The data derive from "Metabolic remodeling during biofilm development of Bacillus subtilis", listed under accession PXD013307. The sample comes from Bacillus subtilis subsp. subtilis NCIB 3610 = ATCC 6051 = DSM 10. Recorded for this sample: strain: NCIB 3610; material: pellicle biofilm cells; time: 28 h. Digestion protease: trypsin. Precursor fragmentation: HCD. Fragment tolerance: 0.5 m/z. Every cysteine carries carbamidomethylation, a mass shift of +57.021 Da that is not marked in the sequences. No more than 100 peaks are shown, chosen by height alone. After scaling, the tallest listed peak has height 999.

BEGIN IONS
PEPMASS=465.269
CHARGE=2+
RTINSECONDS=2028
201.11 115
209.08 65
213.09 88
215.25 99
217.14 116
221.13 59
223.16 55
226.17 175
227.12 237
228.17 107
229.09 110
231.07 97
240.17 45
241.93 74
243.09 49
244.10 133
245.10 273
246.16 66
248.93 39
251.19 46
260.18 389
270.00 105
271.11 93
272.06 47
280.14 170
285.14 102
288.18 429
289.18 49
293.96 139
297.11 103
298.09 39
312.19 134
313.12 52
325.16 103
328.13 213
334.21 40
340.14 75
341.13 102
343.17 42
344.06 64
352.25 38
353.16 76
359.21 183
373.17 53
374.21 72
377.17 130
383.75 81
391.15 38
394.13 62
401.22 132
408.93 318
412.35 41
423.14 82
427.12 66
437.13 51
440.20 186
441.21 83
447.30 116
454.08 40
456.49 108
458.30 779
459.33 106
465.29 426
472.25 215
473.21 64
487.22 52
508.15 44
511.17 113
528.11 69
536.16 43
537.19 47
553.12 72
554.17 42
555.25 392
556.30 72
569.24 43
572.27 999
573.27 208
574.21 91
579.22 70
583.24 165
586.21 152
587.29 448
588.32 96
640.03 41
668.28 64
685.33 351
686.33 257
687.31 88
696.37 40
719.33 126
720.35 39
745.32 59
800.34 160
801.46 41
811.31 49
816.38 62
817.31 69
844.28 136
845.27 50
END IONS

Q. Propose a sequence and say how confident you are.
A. ENVDLVIK
Assignment confidence: high, 99%

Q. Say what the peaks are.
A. y2 = 260.18; y3 = 359.21; y4 = 472.25; y5 = 587.29; y6 = 686.33; y7 = 800.34; b2 = 244.10; b3 = 343.17; y3-H2O = 341.13; b3-H2O = 325.16; b4-H2O = 440.20; b5-H2O = 553.12; parent-H2O 2+ = 456.49; y4 M+1 = 473.21; y5 M+1 = 588.32; y6 M+1 = 687.31; y7 M+1 = 801.46